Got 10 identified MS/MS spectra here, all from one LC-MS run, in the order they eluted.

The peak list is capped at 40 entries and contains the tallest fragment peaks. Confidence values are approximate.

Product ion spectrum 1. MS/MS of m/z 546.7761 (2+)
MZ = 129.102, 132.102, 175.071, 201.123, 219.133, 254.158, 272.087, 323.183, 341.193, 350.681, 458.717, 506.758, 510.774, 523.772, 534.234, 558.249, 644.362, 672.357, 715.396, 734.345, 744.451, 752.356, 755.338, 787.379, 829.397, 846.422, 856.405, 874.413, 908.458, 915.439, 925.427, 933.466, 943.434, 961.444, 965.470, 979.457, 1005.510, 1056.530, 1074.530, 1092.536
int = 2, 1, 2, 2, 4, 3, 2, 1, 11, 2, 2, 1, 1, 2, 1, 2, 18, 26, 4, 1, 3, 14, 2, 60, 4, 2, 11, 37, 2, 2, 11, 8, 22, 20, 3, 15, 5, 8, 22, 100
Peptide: SPRPPHDSSL
Est. probability: 99%
Other contenders: none in contention
Chemical formula: C46H73N15O16 | Theoretical neutral mass: 1091.5360 Da | Mass error: +1.5 ppm | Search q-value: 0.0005 | Measured neutral mass: 1091.538 Da | Order not shown by the fragments: none
Annotation: {"132.10": "y1", "175.07": "int(SS)", "201.12": "y2-H2O", "219.13": "y2", "254.16": "int(PR)", "323.18": "b3-H2O", "341.19": "b3", "534.23": "int(PPHDS)", "558.25": "y5", "644.36": "a6", "672.36": "b6", "734.35": "y7-H2O", "752.36": "y7", "787.38": "b7", "846.42": "a8", "856.41": "b8-H2O", "874.41": "b8", "908.46": "y8", "943.43": "b9-H2O", "961.44": "b9", "1005.51": "y9", "1092.54": "precursor"}

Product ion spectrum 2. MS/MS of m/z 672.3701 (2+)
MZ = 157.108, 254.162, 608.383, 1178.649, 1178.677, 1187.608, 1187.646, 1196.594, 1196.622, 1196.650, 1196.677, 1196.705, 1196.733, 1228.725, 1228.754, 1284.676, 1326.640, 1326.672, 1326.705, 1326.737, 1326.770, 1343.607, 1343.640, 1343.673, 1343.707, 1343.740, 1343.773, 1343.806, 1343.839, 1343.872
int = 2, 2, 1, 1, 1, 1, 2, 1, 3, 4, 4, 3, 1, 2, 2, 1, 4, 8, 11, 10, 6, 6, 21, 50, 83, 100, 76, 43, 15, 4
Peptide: RPRKPWQQTF
Est. probability: 90%
Other contenders: none in contention
Chemical formula: C62H94N20O14 | Theoretical neutral mass: 1342.7258 Da | Mass error: -0.1 ppm | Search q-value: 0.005 | Measured neutral mass: 1342.726 Da | Order not shown by the fragments: R3-T9
Annotation: {"254.16": "b2", "1178.65": "b9", "1187.65": "y9", "1343.74": "precursor"}

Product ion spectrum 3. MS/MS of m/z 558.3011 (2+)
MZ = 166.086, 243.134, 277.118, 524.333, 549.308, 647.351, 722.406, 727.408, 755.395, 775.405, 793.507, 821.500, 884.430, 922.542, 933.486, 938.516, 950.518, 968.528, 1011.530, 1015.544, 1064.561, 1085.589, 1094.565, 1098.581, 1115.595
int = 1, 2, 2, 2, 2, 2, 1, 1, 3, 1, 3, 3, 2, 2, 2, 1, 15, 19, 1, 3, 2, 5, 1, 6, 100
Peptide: SPRQPRLDF
Est. probability: 90%
Other contenders: none in contention
Chemical formula: C49H78N16O14 | Theoretical neutral mass: 1114.5883 Da | Mass error: -0.6 ppm | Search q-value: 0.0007 | Measured neutral mass: 1114.588 Da | Order not shown by the fragments: S1-R3, P5-R6, L7-D8
Annotation: {"166.09": "y1", "647.35": "y5", "722.41": "b6", "775.41": "y6", "933.49": "b8-NH3", "950.52": "b8", "1011.53": "y8-NH3", "1115.60": "precursor"}

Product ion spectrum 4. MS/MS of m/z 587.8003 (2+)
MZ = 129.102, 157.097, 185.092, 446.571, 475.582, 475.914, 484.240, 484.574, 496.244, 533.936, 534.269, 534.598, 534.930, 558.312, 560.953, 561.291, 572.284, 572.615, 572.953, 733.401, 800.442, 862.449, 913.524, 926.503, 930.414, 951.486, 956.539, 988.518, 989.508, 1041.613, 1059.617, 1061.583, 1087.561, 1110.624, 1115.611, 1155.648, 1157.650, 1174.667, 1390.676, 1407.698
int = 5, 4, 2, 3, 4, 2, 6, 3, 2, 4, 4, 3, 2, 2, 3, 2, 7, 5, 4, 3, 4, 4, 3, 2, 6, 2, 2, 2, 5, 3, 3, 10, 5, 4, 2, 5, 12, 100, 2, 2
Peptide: SPQEARNM[Oxidation]LL
Est. probability: 90%
Other contenders: none in contention
Chemical formula: C48H83N15O17S | Theoretical neutral mass: 1173.5812 Da | Mass error: +4.1 ppm | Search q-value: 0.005 | Measured neutral mass: 1173.586 Da | Order not shown by the fragments: A5-M8
Annotation: {"157.10": "a2", "185.09": "b2", "733.40": "y6", "862.45": "y7", "926.50": "y8-CH4SO", "930.41": "b8", "1087.56": "y9"}

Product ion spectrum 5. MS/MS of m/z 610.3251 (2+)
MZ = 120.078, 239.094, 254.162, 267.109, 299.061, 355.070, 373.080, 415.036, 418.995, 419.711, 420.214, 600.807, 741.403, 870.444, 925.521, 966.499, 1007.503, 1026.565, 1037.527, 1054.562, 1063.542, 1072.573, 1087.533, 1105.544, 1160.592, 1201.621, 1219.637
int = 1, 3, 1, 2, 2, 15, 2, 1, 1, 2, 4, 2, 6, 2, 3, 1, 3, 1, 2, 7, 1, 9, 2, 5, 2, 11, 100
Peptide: RPRSISVEEF
Est. probability: 90%
Other contenders: none in contention
Chemical formula: C53H86N16O17 | Theoretical neutral mass: 1218.6357 Da | Mass error: -0.0 ppm | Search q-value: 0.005 | Measured neutral mass: 1218.636 Da | Order not shown by the fragments: R3-E8
Annotation: {"120.08": "immonium F", "254.16": "b2", "925.52": "b8", "966.50": "y8", "1026.57": "a9", "1054.56": "b9", "1063.54": "y9", "1219.64": "precursor"}

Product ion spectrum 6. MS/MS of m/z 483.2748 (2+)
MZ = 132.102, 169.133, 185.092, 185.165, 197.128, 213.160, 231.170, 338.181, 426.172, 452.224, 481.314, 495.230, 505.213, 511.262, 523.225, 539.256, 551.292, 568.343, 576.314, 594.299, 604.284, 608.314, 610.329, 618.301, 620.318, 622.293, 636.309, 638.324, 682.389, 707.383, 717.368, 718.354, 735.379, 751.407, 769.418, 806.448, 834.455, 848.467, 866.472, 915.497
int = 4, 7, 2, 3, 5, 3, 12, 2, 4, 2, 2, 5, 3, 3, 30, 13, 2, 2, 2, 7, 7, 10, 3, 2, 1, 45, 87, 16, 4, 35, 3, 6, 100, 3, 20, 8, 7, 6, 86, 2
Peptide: VPSNSHLVL
Est. probability: 99%
Other contenders: none in contention
Chemical formula: C43H72N12O13 | Theoretical neutral mass: 964.5342 Da | Mass error: +0.9 ppm | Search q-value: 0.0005 | Measured neutral mass: 964.535 Da | Order not shown by the fragments: none
Annotation: {"132.10": "y1", "169.13": "a2", "185.09": "int(PS)", "197.13": "b2", "213.16": "y2-H2O", "231.17": "y2", "338.18": "int(SHL)", "426.17": "int(SNSH)", "452.22": "int(NSHL)", "481.31": "y4", "523.23": "int(PSNSH)", "568.34": "y5", "594.30": "a6", "604.28": "b6-H2O", "622.29": "b6", "636.31": "int(PSNSHL)", "682.39": "y6", "707.38": "a7", "717.37": "b7-H2O", "718.35": "b7-NH3", "735.38": "b7", "751.41": "y7-H2O", "769.42": "y7", "848.47": "y8-H2O", "866.47": "y8"}

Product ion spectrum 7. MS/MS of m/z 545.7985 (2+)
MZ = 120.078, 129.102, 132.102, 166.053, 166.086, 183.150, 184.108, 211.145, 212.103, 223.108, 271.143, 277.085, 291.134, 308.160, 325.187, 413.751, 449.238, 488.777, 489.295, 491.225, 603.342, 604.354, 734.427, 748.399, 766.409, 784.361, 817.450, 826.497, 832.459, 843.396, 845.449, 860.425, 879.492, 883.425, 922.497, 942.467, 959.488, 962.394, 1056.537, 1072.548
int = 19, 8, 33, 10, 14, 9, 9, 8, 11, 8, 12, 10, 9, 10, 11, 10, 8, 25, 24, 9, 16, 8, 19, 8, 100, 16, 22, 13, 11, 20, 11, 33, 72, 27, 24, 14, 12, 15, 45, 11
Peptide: NPLYRESVL
Est. probability: 99%
Other contenders: none in contention
Chemical formula: C49H79N13O15 | Theoretical neutral mass: 1089.5819 Da | Mass error: +0.5 ppm | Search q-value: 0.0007 | Measured neutral mass: 1089.582 Da | Order not shown by the fragments: R5-S7
Annotation: {"132.10": "y1", "183.15": "int(PL-CO)", "184.11": "a2", "211.15": "int(PL)", "212.10": "b2", "308.16": "b3-NH3", "325.19": "b3", "488.78": "y8²⁺", "603.34": "y5", "748.40": "y6-H2O", "766.41": "y6", "843.40": "b7-NH3", "860.43": "b7", "879.49": "y7", "942.47": "b8-NH3", "959.49": "b8"}

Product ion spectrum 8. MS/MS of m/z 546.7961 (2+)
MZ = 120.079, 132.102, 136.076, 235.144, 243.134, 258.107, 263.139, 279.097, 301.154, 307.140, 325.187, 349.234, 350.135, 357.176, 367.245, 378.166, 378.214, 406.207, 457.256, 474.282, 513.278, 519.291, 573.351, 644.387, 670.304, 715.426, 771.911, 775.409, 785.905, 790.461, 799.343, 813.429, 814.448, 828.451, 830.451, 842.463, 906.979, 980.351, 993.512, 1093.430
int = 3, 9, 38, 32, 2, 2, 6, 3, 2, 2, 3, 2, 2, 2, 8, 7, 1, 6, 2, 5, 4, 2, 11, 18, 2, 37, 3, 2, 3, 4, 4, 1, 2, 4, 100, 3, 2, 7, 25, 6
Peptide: VYDAAVRWL
Est. probability: 99%
Other contenders: none in contention
Chemical formula: C52H77N13O13 | Theoretical neutral mass: 1091.5764 Da | Mass error: +1.2 ppm | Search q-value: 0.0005 | Measured neutral mass: 1091.578 Da | Order not shown by the fragments: none
Annotation: {"132.10": "y1", "136.08": "immonium Y", "235.14": "a2", "258.11": "int(DAA)", "263.14": "b2", "279.10": "int(YD)", "350.14": "int(YDA)", "357.18": "int(DAAV)", "378.17": "b3", "457.26": "y3-NH3", "474.28": "y3", "573.35": "y4", "644.39": "y5", "715.43": "y6", "775.41": "b7", "813.43": "y7-NH3", "830.45": "y7", "993.51": "y8"}

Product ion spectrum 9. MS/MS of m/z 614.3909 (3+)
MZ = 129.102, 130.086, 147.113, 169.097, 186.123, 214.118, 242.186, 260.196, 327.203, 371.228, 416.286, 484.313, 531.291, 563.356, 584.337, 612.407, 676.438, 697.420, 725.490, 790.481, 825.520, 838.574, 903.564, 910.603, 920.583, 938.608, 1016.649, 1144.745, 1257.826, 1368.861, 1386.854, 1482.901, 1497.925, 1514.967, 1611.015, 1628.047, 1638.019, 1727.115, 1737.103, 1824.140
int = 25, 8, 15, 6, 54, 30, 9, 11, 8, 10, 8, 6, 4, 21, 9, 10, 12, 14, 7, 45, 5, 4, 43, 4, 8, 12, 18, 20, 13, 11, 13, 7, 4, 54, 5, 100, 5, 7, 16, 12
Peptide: NVLKEIKILNIFGVIK
Est. probability: 99%
Other contenders: none in contention
Chemical formula: C88H153N21O21 | Theoretical neutral mass: 1840.1550 Da | Mass error: -2.2 ppm | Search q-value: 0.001 | Measured neutral mass: 1840.151 Da | Order not shown by the fragments: K4-E5
Annotation: {"129.10": "y1-H2O", "130.09": "y1-NH3", "147.11": "y1", "186.12": "a2", "214.12": "b2", "242.19": "y2-H2O", "260.20": "y2", "327.20": "b3", "371.23": "int(LKE)", "416.29": "y4", "484.31": "int(LKEI)", "563.36": "y5", "584.34": "b5", "676.44": "y6", "697.42": "b6", "790.48": "y7", "825.52": "b7", "903.56": "y8", "910.60": "a8", "920.58": "b8-H2O", "938.61": "b8", "1016.65": "y9", "1144.75": "y10", "1257.83": "y11", "1368.86": "y12-H2O", "1482.90": "b13", "1497.93": "y13-NH3", "1514.97": "y13", "1611.02": "y14-NH3", "1628.05": "y14", "1727.12": "y15"}

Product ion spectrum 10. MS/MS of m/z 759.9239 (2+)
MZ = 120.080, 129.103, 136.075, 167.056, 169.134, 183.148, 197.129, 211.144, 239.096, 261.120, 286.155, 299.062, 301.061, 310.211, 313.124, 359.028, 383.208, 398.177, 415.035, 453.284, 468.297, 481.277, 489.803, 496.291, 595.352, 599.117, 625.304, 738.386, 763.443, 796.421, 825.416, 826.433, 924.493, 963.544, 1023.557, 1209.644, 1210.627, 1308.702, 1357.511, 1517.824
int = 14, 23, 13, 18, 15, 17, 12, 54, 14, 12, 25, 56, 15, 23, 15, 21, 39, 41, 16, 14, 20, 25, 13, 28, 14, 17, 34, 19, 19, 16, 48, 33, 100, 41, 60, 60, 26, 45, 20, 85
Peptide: IPVWVVSLVQHNQ
Est. probability: 99%
Other contenders: none in contention
Chemical formula: C71H111N19O18 | Theoretical neutral mass: 1517.8354 Da | Mass error: -1.4 ppm | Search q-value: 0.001 | Measured neutral mass: 1517.833 Da | Order not shown by the fragments: I1-P2, V9-Q10, N12-Q13
Annotation: {"169.13": "int(PV-CO)", "183.15": "a2", "197.13": "int(PV)", "211.14": "b2", "261.12": "y2", "286.16": "int(VW)", "310.21": "b3", "383.21": "int(PVW)", "398.18": "y3", "468.30": "a4", "496.29": "b4", "595.35": "b5", "625.30": "y5", "738.39": "y6", "763.44": "b7-H2O", "825.42": "y7", "924.49": "y8", "1023.56": "y9", "1209.64": "y10", "1308.70": "y11"}

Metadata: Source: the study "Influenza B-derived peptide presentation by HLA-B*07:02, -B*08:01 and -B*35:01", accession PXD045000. Species: Homo sapiens. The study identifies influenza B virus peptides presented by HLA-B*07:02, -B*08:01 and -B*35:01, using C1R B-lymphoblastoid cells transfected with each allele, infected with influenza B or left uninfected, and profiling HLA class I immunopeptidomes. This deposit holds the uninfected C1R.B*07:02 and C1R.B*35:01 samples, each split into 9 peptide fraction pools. The analysis was done without digesting the sample with a protease. The instrument used was Q Exactive.